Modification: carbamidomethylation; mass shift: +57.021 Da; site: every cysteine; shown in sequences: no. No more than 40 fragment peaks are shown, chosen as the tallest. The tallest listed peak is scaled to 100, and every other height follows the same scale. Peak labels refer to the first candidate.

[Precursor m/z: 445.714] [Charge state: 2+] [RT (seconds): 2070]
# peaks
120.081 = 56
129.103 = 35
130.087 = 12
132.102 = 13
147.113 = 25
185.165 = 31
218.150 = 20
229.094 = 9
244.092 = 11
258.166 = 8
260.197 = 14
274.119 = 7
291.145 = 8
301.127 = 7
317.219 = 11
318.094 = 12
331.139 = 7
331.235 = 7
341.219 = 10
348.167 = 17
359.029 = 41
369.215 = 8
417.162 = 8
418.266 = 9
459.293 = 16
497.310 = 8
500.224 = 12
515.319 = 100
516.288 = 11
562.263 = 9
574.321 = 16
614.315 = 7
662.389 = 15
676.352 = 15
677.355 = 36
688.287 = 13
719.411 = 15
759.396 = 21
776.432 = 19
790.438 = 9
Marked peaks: 688.29 -> b6, 132.10 -> y1, 500.22 -> b4, 301.13 -> b2
Likeliest peptide: HYQAMGAL
Confidence: 0.65
Alternatives: something unlisted, 0.35
Neutral mass: 889.413 Da

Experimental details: The analysed material came from Moorella thermoacetica ATCC 39073. The sample: strain: ATCC 39073. The digesting enzyme was trypsin. Acquisition: HCD on Orbitrap Fusion Lumos.